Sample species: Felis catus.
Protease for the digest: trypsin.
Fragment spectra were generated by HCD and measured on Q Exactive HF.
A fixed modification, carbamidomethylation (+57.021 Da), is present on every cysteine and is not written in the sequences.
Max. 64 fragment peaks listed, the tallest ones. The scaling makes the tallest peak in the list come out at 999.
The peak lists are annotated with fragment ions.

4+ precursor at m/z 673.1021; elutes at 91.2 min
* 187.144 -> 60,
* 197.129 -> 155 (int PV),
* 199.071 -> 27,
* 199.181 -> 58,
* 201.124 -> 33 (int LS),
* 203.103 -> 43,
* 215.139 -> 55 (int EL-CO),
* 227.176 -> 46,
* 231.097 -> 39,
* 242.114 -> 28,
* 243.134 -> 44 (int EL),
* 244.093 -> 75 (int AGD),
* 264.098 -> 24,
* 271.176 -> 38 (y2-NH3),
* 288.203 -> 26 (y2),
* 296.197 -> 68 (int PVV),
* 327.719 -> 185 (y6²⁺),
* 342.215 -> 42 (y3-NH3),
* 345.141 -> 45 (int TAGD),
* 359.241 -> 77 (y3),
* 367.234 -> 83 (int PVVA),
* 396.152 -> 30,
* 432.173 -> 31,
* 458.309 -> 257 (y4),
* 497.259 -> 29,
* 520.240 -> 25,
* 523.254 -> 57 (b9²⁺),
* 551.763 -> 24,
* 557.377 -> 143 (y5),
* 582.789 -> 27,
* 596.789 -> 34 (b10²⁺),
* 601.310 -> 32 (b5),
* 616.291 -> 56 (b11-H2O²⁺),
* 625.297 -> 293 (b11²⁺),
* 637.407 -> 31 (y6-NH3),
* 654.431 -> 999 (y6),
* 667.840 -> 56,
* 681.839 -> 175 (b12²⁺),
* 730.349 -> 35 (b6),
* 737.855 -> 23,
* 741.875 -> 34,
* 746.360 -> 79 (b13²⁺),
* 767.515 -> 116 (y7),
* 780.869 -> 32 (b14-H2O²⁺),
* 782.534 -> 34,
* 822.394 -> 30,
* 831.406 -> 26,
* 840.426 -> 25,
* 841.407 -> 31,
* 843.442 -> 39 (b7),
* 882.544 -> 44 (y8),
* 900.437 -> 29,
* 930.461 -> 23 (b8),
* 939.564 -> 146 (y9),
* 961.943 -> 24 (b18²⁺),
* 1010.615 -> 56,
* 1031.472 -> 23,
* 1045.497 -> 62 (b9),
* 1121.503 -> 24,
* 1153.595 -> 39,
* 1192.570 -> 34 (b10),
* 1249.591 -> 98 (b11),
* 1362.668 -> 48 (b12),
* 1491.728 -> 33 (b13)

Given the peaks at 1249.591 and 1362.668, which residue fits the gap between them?
Measured gap 113.077 versus residue mass 113.084: a match to leucine or isoleucine (L/I).

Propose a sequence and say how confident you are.
KTFSHELSDFGLESTAGDIPVVAIR
Reliability: 0.99

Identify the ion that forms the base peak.
That peak, m/z 654.431, is y6: the last 6 residues (PVVAIR), charge 1+.

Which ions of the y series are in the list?
y2, y3, y4, y5, y6, y7, y8 and y9.

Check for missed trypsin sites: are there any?
1: after K1.